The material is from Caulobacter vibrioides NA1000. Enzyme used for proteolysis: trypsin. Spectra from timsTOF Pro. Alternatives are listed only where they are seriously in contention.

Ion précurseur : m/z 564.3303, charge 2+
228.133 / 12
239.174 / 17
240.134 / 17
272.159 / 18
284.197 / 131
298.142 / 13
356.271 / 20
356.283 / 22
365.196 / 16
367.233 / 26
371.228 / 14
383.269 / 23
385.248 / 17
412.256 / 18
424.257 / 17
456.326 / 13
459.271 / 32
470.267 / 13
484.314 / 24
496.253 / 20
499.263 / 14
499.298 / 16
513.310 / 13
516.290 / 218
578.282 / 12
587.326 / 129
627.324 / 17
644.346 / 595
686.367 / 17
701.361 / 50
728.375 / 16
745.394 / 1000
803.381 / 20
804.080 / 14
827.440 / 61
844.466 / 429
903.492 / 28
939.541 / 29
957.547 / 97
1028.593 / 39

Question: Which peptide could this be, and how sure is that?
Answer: VAIVTGAGGGLGR
Confidence: firm, 99%

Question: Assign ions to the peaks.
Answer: 228.13 = int(GGL) | 284.20 = b3 | 371.23 = int(IVTG) | 383.27 = b4 | 385.25 = int(AIVT) | 459.27 = y5 | 470.27 = y11-H2O(2+) | 484.31 = b5 | 499.26 = y6-NH3 | 516.29 = y6 | 587.33 = y7 | 627.32 = y8-NH3 | 644.35 = y8 | 728.38 = y9-NH3 | 745.39 = y9 | 827.44 = y10-NH3 | 844.47 = y10 | 939.54 = y11-H2O | 957.55 = y11 | 1028.59 = y12